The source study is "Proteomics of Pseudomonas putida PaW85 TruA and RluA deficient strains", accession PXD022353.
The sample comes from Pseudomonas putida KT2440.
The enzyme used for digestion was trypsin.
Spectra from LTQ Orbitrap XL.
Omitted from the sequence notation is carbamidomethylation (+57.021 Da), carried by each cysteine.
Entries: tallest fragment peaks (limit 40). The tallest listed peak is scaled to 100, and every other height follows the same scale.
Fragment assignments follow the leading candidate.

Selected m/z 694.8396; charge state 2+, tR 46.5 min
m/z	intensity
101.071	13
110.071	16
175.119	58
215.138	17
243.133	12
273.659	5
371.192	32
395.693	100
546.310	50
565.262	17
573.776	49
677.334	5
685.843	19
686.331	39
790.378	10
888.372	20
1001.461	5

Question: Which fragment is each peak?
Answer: {"y1": 175.119, "y4": 546.310, "y6": 790.378, "y6(2+)": 395.693, "y9(2+)": 573.776, "b2": 243.133, "b3": 371.192, "y7-NH3": 888.372, "y8-NH3": 1001.461, "y9-NH3(2+)": 565.262, "a2": 215.138, "precursor-NH3(2+)": 686.331, "imm(Q)": 101.071}

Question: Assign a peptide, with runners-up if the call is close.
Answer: LEQLDEDSQRR, probability 0.98

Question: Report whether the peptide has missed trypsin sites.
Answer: 1; cleavage was missed after R10.